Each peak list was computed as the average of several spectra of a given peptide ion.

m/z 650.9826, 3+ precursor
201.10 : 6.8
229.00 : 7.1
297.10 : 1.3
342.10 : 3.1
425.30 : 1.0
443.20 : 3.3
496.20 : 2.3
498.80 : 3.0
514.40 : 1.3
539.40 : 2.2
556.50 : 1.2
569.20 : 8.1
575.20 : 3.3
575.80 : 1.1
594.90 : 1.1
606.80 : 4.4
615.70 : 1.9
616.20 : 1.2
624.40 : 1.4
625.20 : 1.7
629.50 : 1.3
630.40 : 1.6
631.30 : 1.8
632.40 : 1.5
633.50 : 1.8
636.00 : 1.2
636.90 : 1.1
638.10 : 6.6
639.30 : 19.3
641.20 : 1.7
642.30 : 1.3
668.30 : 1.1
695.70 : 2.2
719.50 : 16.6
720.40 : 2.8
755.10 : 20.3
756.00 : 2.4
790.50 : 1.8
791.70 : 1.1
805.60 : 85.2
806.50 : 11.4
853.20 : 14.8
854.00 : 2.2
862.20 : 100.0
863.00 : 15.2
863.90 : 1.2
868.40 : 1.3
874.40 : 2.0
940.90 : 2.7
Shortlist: {"DLLTAYYDVDYEKNTK": "strong, 90%"}
Elemental formula: C88H131N19O31
Intensity explained: 74%
Bonds covered: 6 of 15
Protein match: Protein disulfide-isomerase A3 (Pdia3, P11598)
Position in protein: 259-274
Taxon: Rattus norvegicus
Order not shown by the fragments: D1-L2, Y7-D8, V9-K16
Marked peaks: a2 at 201.10, b2 at 229.00, b3 at 342.10, b4 at 443.20, b5-H2O at 496.20, y8++ at 498.80, y14-H2O+++ or y14-NH3+++ at 569.20, y14+++ at 575.20, y10++ at 638.10, y11++ at 719.50, y12++ at 755.10, y13++ at 805.60, y14-H2O++ or y14-NH3++ at 853.20, y14++ at 862.20

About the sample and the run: The specimen is from Rattus norvegicus. Dissociation method: CID. Fragment m/z values are accurate only to about 0.5.